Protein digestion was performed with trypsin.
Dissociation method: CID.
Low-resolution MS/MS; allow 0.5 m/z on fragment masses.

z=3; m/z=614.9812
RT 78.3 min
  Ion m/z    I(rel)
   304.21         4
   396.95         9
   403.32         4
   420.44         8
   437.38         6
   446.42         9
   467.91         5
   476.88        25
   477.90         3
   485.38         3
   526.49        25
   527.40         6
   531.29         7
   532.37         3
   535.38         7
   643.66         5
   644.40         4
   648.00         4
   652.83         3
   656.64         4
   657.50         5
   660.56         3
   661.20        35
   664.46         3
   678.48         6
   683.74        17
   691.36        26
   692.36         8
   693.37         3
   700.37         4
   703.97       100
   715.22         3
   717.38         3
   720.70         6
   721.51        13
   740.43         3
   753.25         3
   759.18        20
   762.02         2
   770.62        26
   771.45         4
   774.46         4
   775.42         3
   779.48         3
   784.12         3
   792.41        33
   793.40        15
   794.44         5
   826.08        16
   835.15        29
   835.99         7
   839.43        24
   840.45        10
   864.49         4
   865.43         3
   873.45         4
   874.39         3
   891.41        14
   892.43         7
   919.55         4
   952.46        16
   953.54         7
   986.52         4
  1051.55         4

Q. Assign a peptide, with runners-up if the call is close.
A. M(ox)THIPSGVIVTC(cam)QVER [good, 90%]

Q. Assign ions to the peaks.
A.
792.41 y6
835.15 b15++
770.62 b14++
691.36 y5
526.49 b10++
476.88 b9++
839.43 b8
826.08 b15-H2O++
952.46 b9
793.40 y6 isotope
891.41 y7
840.45 b8 isotope
446.42 y7++
396.95 y6++
692.36 y5 isotope
953.54 b9 isotope
531.29 y4
892.43 y7 isotope
873.45 y7-H2O
304.21 y2
403.32 y3
1051.55 b10
532.37 y4 isotope
740.43 b7